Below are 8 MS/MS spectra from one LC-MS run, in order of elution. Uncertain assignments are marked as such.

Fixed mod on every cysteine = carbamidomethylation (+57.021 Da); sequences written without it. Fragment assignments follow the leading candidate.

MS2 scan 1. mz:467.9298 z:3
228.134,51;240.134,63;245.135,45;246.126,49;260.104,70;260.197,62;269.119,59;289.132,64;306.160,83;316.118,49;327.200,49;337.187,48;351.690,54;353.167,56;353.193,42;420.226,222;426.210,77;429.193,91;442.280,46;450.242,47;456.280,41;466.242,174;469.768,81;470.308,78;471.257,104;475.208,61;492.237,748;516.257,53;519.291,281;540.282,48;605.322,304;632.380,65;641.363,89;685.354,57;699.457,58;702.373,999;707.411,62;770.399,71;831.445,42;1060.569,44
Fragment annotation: y2 +LK = 260.197 | y3 +C = 420.226 | y4 +V = 519.291 | y5 +L = 632.380 | y9 = 1060.569 | b7 = 770.399
Call: VNKLDEALVCLK (0.90)
Molecular formula: C61H108N16O19S
Error: -1.5 ppm

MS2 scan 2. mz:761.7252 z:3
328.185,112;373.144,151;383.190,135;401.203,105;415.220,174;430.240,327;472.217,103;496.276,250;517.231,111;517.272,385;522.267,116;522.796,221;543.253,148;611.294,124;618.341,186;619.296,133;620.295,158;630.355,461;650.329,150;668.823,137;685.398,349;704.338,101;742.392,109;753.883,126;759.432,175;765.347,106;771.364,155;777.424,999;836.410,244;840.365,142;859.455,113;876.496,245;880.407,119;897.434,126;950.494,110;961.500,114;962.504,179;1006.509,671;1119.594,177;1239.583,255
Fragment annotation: y4 = 430.240 | y5 +S = 517.272 | y6 +I = 630.355 | y7 +F = 777.424 | y8 +V = 876.496 | y10++ +PA = 522.796 | b9 = 897.434 | b13 = 1239.583 | b4-NH3 = 383.190 | b9-NH3 = 880.407
Call: LGQTPDDAVVDAGPAVFISPTGR (0.90)
Molecular formula: C100H159N27O34
Error: -0.2 ppm

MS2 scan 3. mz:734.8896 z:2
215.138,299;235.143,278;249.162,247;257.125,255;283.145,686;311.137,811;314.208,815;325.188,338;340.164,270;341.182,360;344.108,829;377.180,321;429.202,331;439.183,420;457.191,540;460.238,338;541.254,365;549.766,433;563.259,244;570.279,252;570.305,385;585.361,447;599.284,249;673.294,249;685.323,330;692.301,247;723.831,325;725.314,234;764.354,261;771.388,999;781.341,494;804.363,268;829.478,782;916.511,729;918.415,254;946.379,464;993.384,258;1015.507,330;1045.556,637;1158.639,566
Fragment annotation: y5 = 585.361 | y7 +PF = 829.478 | y8 +S = 916.511 | y9 +E = 1045.556 | y10 +I = 1158.639 | b2 +YF = 311.137 | a2 = 283.145
Call: YFIESPFPEVLK (0.90)
Molecular formula: C73H105N13O19
Error: -0.2 ppm

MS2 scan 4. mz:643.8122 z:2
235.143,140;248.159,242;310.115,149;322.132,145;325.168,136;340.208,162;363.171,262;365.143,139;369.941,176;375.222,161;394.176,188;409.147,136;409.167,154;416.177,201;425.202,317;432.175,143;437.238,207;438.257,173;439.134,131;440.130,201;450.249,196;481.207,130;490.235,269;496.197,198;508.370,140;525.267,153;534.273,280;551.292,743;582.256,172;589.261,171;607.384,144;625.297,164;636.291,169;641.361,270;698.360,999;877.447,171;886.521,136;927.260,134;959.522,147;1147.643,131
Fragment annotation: y3 +QFR = 450.249 | y4 +T = 551.292 | y5 +F = 698.360 | b5 = 589.261 | y4-NH3 = 534.273 | b4-NH3 = 409.167 | internal-SNY = 365.143
Call: [Gln->pyro-Glu]-QISNYFTQFR (0.90)
Molecular formula: C60H83N15O17
Error: +0.6 ppm

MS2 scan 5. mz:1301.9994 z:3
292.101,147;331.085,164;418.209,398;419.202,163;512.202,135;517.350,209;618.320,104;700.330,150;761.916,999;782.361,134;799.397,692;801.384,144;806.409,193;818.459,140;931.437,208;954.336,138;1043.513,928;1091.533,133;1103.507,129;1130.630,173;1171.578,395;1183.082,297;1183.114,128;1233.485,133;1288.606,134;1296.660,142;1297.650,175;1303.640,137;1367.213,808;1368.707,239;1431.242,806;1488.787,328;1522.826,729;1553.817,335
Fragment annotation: y4 = 418.209 | y6 +SI = 618.320 | y15 = 1522.826 | y15++ = 761.916 | y16++ +L = 818.459 | y26++ = 1367.213 | y27++ +Q = 1431.242 | b7 = 700.330 | b8 +V = 799.397 | b10 +MI = 1043.513 | b11 +Q = 1171.578
Call: ENISNAAVMIQPSLTTYSFNSLPQPALLDVASIGADR (0.60); else another sequence or form (0.40)

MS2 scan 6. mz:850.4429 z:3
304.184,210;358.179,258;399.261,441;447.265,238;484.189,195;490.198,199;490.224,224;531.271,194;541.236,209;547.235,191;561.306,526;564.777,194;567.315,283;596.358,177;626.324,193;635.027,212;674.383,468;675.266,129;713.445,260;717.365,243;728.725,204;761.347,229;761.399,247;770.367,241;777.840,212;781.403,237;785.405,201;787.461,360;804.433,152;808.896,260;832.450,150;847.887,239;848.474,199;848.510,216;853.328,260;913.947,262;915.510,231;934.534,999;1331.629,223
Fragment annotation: y6 = 674.383 | y7 +I = 787.461 | y8 +F = 934.534 | b4 = 399.261 | b11 = 1331.629
Call: LLTALNECTEWGQVFILDALSR (0.90)
Molecular formula: C114H181N29O35S
Error: +2.9 ppm

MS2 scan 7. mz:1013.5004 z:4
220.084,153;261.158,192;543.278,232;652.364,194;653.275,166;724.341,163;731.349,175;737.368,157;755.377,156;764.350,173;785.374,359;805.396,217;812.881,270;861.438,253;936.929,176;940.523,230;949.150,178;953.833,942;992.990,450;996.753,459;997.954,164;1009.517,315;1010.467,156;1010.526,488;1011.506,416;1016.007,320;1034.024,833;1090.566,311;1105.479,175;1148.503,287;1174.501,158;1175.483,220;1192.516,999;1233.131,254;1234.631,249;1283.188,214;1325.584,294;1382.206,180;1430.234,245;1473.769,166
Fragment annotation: y20++ = 1034.024 | y21++ +L = 1090.566 | y24++ +GDL = 1233.131 | y28++ = 1430.234 | y28+++ = 953.833 | y29++ +S = 1473.769 | b9 = 1105.479 | b10 +S = 1192.516 | b18++ = 992.990 | y12-NH3 = 1234.631 | b10-H2O = 1174.501 | internal-FI = 261.158
Call: DVGCHFEFISPPTVGDLLESSADQVVATLNGVHPDSIK (0.60); else another sequence or form (0.40)

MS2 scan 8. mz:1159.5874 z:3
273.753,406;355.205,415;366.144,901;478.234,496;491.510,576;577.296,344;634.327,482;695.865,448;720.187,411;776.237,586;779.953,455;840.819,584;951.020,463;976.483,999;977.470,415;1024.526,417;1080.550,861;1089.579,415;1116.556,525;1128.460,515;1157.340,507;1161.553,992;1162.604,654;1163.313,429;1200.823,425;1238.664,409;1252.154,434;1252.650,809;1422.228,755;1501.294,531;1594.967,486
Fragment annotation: y4 = 478.234 | y5 +V = 577.296 | y6 +G = 634.327 | y9 +DQV = 976.483 | y10 +L = 1089.579 | b26++ = 1422.228 | y22-H2O++ = 1162.604
Call: FYDALANQLVNQGHVLDLFASALDQVGVAEMK (0.60); else another sequence or form (0.40)

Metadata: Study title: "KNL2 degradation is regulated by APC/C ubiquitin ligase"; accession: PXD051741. The analysed material came from Arabidopsis thaliana. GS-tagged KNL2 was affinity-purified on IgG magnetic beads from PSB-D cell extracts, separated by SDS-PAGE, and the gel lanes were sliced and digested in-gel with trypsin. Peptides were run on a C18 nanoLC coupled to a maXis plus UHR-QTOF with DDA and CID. Sample details: extract: IgG bead affinity purification, in-gel tryptic digest. Proteolysis: trypsin. Spectrometer: maXis.